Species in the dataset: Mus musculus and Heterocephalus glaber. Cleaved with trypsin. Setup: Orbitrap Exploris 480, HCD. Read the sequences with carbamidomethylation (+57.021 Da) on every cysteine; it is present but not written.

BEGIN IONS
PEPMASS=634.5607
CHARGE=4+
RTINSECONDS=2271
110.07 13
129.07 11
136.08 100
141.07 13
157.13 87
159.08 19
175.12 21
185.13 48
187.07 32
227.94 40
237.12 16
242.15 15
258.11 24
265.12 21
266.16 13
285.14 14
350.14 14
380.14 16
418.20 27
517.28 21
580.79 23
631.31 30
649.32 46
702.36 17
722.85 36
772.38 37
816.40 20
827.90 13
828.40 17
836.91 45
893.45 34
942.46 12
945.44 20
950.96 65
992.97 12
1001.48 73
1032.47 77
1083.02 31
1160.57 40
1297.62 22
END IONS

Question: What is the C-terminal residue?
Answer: R, arginine.

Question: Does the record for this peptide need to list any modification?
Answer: No, there is none to report.

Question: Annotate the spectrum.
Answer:
110.07: immonium H
129.07: internal AG
136.08: immonium Y
157.13: a2
159.08: internal GE-CO
175.12: y1
185.13: b2
187.07: internal GE
237.12: internal YT-CO
242.15: b3
258.11: internal AGE
265.12: internal YT
266.16: internal HK
285.14: internal FH
350.14: internal GEY
380.14: internal YTD
418.20: y3
517.28: y4
580.79: y10²⁺
631.31: y5
649.32: y11²⁺
702.36: y6
722.85: y12²⁺
772.38: y13²⁺
816.40: y7
827.90: y14-H2O²⁺
828.40: y14-NH3²⁺
836.91: y14²⁺
893.45: y15²⁺
945.44: y8
950.96: y16²⁺
992.97: y17-NH3²⁺
1001.48: y17²⁺
1032.47: y9
1083.02: y18²⁺
1160.57: y10
1297.62: y11

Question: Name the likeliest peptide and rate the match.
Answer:
1. LAGEYTDLEVFHKSENANVQDR	firm

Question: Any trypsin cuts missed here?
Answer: The missed-cleavage count is 1, with no cut after K13.

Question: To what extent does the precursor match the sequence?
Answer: The deviation from the calculated m/z of 634.5582 is +3.9 ppm.